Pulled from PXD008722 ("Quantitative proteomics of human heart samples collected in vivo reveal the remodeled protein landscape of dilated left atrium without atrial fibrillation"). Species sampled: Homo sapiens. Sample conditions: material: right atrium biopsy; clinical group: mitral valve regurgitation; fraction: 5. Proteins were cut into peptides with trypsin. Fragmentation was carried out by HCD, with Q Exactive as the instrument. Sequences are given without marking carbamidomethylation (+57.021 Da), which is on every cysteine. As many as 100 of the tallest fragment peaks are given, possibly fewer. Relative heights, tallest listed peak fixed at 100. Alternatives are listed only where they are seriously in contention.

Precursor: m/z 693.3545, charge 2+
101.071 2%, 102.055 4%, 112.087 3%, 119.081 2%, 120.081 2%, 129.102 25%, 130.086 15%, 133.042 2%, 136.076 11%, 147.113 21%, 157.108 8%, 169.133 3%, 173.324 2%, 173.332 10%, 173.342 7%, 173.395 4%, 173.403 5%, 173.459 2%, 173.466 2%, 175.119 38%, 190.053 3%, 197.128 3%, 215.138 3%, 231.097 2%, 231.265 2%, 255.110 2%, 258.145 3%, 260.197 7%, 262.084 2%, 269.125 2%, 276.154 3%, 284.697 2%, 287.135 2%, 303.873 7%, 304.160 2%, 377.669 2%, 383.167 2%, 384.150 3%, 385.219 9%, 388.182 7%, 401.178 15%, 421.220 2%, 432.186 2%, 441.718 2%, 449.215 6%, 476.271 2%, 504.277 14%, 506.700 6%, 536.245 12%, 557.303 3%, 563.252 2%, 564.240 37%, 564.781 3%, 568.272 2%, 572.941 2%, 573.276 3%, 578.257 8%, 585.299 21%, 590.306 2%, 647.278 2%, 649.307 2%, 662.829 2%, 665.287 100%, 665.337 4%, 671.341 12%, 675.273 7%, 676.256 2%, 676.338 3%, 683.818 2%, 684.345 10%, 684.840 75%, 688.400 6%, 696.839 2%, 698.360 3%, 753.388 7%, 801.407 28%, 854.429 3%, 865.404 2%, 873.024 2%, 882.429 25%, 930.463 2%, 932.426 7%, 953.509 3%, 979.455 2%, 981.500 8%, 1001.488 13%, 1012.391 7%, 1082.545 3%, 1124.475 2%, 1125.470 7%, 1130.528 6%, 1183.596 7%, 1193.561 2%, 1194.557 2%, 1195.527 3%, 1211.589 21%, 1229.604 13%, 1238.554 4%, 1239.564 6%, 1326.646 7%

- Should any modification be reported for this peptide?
  No, none to report.

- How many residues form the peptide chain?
  The peptide is 12 residues long.

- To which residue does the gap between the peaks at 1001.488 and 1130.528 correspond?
  The gap amounts to 129.040; the matching residue is glutamate (E) at residue mass 129.043.

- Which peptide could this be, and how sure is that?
  1. RVEAEPAEVTER, 99%

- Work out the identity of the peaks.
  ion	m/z
E immonium	102.055
R-NH3 immonium	112.087
y1-H2O	157.108
y1	175.119
y2-NH3	287.135
y2	304.160
b3	385.219
y3-NH3	388.182
b8²⁺	441.718
y4	504.277
a5	557.303
b5-NH3	568.272
b5	585.299
prec-H2O²⁺	684.345
prec-NH3²⁺	684.840
b7	753.388
y7	801.407
b8-NH3	865.404
b8	882.429
a9	953.509
b9	981.500
y9	1001.488
b10	1082.545
y10	1130.528
a11	1183.596
b11-NH3	1194.557
b11	1211.589
y11	1229.604

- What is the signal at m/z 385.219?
  Ion: b3. m/z: 385.219. Corresponds to the first 3 residues (RVE), charge 1+.